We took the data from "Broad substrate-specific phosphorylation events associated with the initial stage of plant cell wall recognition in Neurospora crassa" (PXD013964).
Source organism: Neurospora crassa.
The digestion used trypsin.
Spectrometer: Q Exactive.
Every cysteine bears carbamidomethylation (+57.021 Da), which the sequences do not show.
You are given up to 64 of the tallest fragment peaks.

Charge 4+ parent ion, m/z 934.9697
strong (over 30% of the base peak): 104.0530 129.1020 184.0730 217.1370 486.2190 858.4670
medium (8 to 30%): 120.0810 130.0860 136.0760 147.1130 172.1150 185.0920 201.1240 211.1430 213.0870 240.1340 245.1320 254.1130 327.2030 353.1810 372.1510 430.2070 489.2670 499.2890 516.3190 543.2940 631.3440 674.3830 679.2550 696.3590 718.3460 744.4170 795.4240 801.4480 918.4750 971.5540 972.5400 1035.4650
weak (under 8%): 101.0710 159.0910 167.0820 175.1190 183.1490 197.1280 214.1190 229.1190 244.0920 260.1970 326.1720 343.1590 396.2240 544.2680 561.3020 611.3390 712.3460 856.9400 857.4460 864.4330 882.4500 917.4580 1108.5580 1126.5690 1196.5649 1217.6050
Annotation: y1 147.1130, y2 260.1970, y4 516.3190, y5 631.3440, y6 744.4170, y7 801.4480, y8 858.4670, y9 971.5540, b2 245.1320, b11 1126.5690, y1-H2O 129.1020, y1-NH3 130.0860, y4-NH3 499.2890, y10-NH3 2+ 543.2940, b11-H2O 1108.5580, a2 217.1370, int PS-H2O 167.0820, int LP-CO 183.1490, int PS 185.0920, int VP 197.1280, int SL 201.1240, int LP 211.1430, int DP 213.0870, int VE 229.1190, int DQ 244.0920, int DPL 326.1720, int GGLD 343.1590, int DQQ 372.1510, int PSSVD 486.2190, int PDSTYD 679.2550, imm(Q) 101.0710, imm(M) 104.0530, imm(Y) 136.0760
Proposed sequence: MLPSSVDPLVSLMMVEKVPDSTYDMIGGLDQQIK [probable]
Calculated monoisotopic mass: 3735.8483 Da; Precursor mass error: +0.4 ppm; Share of listed intensity explained: 65%; Taxon: Neurospora crassa; Stretches of unproven order: M1-L2, P3-S11, L12-M25